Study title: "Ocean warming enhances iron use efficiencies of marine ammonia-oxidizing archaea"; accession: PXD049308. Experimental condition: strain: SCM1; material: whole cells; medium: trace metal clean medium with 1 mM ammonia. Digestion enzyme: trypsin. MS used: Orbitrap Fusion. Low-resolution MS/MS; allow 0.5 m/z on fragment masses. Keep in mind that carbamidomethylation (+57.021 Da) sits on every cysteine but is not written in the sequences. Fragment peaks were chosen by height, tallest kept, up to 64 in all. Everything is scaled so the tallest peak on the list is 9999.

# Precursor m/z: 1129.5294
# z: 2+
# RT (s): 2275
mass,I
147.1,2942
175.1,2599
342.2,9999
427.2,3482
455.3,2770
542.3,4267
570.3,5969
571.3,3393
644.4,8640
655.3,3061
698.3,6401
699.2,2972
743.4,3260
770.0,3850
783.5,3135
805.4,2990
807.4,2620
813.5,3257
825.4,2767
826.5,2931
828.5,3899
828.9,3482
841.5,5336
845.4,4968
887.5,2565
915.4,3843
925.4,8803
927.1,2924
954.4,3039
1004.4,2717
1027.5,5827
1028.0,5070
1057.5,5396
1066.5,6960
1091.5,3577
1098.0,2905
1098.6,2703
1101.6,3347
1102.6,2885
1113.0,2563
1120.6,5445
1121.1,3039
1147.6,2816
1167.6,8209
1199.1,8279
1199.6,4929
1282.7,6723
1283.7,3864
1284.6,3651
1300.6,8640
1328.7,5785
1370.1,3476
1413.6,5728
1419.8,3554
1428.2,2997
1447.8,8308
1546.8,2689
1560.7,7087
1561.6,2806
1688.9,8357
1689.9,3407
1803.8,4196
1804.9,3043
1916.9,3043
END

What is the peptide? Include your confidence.
FGHIDGAFMDTGPAWITHER
Probability: 0.99

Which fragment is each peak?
{"342.2": "b3", "1688.9": "y15", "1167.6": "y10", "1560.7": "y13", "1066.5": "y9", "1282.7": "y11", "698.3": "b7", "570.3": "b5", "1027.5": "y18 2+", "1413.6": "y12", "1120.6": "prec-H2O 2+", "841.5": "y6", "845.4": "b8", "542.3": "y4", "1803.8": "y16", "1283.7": "y11 iso1", "1091.5": "b10", "1689.9": "y15 iso1", "655.3": "y5", "1804.9": "y16 iso1", "1916.9": "y17", "699.2": "b7 iso1", "1561.6": "y13 iso1", "455.3": "b4", "807.4": "y14-H2O 2+", "175.1": "y1"}

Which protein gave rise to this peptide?
Phosphonate ABC transporter, periplasmic phosphonate-binding protein (Nmar_0875, A9A1D6), residues 130 to 149.

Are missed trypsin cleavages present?
There are none.

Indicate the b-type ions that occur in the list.
b3, b4, b5, b7, b8 and b10.